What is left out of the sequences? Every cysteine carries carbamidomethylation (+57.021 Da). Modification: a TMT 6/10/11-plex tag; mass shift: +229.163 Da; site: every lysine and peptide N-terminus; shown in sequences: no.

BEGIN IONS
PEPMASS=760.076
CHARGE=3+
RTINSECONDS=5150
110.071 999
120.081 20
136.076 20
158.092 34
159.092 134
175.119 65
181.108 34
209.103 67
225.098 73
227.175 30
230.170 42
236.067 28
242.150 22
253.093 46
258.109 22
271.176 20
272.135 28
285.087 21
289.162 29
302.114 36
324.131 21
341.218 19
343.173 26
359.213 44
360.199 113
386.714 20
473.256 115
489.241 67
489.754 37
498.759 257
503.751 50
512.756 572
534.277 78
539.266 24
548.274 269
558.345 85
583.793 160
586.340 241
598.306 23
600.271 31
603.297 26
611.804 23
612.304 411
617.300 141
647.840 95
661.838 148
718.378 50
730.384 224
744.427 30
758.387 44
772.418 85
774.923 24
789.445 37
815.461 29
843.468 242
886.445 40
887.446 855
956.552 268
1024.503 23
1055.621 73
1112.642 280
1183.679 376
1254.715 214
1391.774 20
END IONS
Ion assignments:
175.119	y1
289.162	y3
360.199	y4
489.241	y5
617.300	y6
730.384	y7
843.468	y8
956.552	y9
1055.621	y10
1112.642	y11
1183.679	y12
1254.715	y13
1391.774	y14
359.213	b1
473.256	b2
586.340	b3
772.418	b4
887.446	b5
1024.503	b6
512.756	b6++
548.274	b7++
583.793	b8++
612.304	b9++
661.838	b10++
718.378	b11++
774.923	b12++
158.092	y1-NH3
272.135	y3-NH3
343.173	y4-NH3
600.271	y6-NH3
503.751	b6-H2O++
539.266	b7-H2O++
603.297	b9-H2O++
558.345	a3
744.427	a4
181.108	HA-CO internal
209.103	HA internal
225.098	DH-CO internal
227.175	LL internal
242.150	LQ internal
253.093	DH internal
258.109	QE internal
302.114	WD internal
324.131	DHA internal
341.218	AGVL internal
110.071	immonium H
159.092	immonium W
230.170	tag ion
Likeliest peptide: ENIWDHAAGVLLLQEAGGR
Estimated confidence: near certain
Elemental formula: C98[13C]4H161N28[15N]O30
Theoretical neutral mass: 2277.2069 Da
Cleavages seen: 17 of 18
Species: Synechococcus elongatus
Precursor neutral mass: 2277.206 Da
Order not fixed by the main ion series: none

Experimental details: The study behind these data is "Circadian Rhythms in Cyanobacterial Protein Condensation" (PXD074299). Taxon: Synechococcus elongatus PCC 7942 = FACHB-805. Conditions of this sample: strain: PCC 7942; time: dawn; extract: insoluble pellet fraction. The peptides come from proteins digested with trypsin. MS instrument: Orbitrap Fusion Lumos | fragmentation: HCD.